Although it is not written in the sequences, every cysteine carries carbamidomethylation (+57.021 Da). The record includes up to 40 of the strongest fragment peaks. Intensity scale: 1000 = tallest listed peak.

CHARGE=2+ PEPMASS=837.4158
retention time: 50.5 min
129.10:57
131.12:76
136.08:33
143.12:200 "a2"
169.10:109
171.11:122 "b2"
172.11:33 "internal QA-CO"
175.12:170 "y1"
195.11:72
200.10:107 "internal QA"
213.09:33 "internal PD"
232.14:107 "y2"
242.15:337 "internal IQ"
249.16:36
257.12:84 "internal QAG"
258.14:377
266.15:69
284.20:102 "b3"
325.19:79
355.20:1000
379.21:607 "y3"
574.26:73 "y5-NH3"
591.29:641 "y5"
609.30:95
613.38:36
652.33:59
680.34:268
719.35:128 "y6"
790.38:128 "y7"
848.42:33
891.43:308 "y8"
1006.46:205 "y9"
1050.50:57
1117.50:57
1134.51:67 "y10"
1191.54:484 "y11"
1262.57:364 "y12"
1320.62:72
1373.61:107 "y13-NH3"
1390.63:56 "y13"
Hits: {"GIIQAGQDTAQPDFGR": "high, 99%"}
Mods: none; Matched intensity: 63%; Bonds covered: 13 of 15; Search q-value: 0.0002; From protein: prephenate dehydrogenase (SAMN04488557_2753, A0A1I7NQ07); Location: 301-316; Precursor neutral mass: 1672.817 Da

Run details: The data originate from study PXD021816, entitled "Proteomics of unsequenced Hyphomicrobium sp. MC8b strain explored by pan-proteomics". Organism(s): Hyphomicrobium sp. MC8b. Conditions of this sample: strain: MC8b; material: cells; medium: mineral minimal medium; time: exponential phase; genome: PRJEB40967. Protease for the digest: trypsin. Recorded on Q Exactive HF.